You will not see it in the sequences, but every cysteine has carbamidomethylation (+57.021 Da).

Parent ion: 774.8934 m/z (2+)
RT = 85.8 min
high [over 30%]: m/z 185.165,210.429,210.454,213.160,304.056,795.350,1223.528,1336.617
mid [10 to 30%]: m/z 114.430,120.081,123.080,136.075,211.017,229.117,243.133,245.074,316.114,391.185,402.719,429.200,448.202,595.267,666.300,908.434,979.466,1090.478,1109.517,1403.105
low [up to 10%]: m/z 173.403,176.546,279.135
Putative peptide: VLLDEAIEAFGEDK
Certainty: near certain
Precursor error: +0.2 ppm | Intensity explained: 64% | Backbone bonds with an ion: 9 of 13 | Observed mass: 1547.772 Da | Order not fixed by the main ion series: V1-L2, D4-E5, E12-K14
Interpreted peaks: 185.165 (a2) | 213.160 (b2) | 795.350 (y7) | 1223.528 (y11) | 1336.617 (y12) | 979.466 (y9) | 908.434 (y8) | 595.267 (y5) | 120.081 (imm. F) | 448.202 (y4) | 666.300 (y6) | 229.117 (int LD) | 316.114 (int DEA) | 391.185 (y3) | 1090.478 (y10-H2O) | 245.074 (int DE) | 243.133 (int IE)

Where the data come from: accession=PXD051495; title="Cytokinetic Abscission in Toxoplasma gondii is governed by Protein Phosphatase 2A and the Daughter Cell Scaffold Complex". Organism(s): Toxoplasma gondii. Digestion was done with trypsin. These spectra were measured on Q Exactive HF.